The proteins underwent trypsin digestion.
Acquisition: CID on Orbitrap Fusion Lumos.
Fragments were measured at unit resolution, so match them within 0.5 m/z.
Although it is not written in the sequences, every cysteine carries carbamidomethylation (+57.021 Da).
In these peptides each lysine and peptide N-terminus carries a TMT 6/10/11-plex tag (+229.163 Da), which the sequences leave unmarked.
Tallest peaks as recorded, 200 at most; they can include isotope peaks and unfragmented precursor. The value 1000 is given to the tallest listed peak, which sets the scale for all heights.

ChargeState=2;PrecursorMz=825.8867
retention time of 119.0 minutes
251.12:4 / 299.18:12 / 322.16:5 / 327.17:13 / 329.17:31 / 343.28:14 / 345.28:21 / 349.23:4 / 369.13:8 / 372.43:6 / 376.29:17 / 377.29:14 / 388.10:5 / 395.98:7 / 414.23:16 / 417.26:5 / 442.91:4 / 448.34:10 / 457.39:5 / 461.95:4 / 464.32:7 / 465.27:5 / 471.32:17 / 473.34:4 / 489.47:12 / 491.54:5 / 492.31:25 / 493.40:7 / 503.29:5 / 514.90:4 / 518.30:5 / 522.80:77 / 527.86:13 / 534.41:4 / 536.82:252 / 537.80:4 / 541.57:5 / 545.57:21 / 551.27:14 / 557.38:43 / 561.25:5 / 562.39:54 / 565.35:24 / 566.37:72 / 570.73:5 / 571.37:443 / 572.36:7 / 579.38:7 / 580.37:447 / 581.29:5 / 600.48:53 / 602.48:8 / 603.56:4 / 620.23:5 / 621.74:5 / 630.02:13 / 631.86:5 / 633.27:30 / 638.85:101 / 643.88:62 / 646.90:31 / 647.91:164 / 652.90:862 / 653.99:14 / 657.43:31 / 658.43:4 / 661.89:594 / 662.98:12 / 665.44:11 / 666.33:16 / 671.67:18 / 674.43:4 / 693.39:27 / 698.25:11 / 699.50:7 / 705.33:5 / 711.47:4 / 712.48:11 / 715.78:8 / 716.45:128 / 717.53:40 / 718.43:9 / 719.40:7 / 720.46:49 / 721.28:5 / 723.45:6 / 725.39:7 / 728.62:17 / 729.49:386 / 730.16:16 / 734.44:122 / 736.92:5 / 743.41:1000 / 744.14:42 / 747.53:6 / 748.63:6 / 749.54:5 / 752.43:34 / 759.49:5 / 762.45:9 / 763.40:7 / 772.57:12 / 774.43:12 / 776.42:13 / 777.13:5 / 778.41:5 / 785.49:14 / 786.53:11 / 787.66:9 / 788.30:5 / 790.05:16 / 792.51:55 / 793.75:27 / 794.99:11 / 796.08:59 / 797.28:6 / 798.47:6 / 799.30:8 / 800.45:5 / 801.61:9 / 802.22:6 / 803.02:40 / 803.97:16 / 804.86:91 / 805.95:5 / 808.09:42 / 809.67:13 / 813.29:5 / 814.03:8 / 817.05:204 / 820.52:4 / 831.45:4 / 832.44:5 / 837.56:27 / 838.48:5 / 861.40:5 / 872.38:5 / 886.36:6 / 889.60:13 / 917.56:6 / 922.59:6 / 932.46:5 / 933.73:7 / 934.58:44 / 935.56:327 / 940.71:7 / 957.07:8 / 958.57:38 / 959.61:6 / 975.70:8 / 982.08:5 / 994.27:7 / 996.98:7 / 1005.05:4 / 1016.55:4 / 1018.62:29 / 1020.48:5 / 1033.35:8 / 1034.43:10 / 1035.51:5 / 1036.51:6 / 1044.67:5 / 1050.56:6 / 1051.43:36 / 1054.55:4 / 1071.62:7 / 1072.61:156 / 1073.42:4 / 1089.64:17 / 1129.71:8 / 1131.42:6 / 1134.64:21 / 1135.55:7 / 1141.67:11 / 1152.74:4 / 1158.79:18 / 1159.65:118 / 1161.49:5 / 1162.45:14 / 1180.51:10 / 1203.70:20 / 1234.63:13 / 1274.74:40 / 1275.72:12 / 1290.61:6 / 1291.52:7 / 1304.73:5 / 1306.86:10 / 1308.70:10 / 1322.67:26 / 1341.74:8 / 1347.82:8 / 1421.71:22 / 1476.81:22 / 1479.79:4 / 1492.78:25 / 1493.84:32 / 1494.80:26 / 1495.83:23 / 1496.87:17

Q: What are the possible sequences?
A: LQEGYDHSYYF
Confidence: very strong
Could also be: none close

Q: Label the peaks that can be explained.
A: y2 (329.17), y3 (492.31), y3 isotope (493.40), b7++ (536.82), b8-H2O++ (571.37), b8++ (580.37), b3 (600.48), b9-H2O++ (652.90), b4 (657.43), b4 isotope (658.43), b9++ (661.89), y5 (716.45), y5 isotope (717.53), b10-H2O++ (734.44), b10++ (743.41), a5 (792.51), precursor-H2O++ (817.05), b6 (935.56), y8 (1051.43), b7 (1072.61), b7 isotope (1073.42), b8 (1159.65), b9 (1322.67)

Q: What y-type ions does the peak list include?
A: y2, y3, y5 and y8.